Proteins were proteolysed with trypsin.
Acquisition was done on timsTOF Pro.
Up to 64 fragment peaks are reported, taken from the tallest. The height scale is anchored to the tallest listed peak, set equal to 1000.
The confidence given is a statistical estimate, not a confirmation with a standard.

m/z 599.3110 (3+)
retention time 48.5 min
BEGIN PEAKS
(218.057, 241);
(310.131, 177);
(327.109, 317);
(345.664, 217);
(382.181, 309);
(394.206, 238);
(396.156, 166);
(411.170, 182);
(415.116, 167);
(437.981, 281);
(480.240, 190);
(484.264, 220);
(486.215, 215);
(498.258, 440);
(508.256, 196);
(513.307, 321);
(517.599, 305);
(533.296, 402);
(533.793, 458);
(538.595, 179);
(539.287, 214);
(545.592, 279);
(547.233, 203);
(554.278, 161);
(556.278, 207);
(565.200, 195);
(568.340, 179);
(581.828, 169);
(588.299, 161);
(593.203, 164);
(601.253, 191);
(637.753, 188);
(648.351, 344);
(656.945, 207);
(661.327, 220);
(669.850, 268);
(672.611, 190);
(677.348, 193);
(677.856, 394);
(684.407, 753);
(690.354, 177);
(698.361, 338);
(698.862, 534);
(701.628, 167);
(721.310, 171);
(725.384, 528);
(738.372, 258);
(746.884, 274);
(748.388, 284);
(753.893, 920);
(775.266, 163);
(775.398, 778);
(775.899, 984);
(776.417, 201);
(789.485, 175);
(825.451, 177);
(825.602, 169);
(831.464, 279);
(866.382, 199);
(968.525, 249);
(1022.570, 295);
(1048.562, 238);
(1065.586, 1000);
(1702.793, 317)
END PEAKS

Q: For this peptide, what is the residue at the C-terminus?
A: R, arginine.

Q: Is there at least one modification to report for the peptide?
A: Yes, specifically carbamidomethylation on C6 and carbamylation on K11.

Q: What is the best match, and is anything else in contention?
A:
- FVGPGC[+57.0215]LPHFK[+43.0058]AGLPR: high, 90%

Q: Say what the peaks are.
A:
int(PHF) 382.181
y13(3+) 498.258
y5 513.307
y9(2+) 533.296
y9(2+) isotope 533.793
y11(2+) 669.850
y6 684.407
y12(2+) 698.361
y12(2+) isotope 698.862
y13-NH3(2+) 738.372
y13(2+) 746.884
y14(2+) 775.398
y14(2+) isotope 775.899
y7 831.464
y8 968.525
y9-NH3 1048.562
y9 1065.586